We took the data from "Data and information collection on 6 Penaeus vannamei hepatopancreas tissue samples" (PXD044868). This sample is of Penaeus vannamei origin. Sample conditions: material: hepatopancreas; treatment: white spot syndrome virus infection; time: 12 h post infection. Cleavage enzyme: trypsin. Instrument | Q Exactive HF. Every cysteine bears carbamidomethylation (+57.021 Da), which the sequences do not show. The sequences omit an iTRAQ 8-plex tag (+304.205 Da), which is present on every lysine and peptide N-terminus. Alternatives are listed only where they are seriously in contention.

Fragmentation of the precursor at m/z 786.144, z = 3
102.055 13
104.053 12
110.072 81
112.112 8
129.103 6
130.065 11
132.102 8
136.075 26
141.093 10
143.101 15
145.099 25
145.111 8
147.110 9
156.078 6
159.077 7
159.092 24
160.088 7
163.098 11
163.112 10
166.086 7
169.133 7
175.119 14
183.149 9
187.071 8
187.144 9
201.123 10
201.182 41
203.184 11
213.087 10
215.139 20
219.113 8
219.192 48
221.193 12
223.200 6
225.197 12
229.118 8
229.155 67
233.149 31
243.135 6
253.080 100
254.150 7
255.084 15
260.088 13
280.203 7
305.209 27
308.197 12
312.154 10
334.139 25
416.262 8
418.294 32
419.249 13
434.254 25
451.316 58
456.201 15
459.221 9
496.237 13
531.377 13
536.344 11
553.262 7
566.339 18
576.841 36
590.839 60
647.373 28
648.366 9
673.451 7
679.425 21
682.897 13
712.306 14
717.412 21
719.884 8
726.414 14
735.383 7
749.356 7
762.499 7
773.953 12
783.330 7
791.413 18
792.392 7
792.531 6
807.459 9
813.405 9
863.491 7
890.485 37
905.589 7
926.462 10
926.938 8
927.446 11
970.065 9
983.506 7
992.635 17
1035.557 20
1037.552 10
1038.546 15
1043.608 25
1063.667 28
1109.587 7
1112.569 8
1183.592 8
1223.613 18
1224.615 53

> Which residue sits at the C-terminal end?
Lysine (K).

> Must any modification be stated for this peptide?
No modifications to list.

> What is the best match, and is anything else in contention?
IIAAAGNAGHIASLLLDK (prob. 0.99)

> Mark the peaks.
110.07: immonium H | 305.21: cleaved tag | 418.29: b1 | 451.32: y1 | 531.38: b2 | 566.34: y2 | 590.84: b10 2+ | 647.37: b11 2+ | 673.45: b4 | 679.43: y3 | 682.90: b12 2+ | 717.41: b13-H2O 2+ | 726.41: b13 2+ | 773.95: b14-H2O 2+ | 905.59: y5 | 970.07: y17 2+ | 992.64: y6 | 1043.61: b9 | 1063.67: y7

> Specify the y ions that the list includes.
y1, y2, y3, y5, y6, y7 and y17.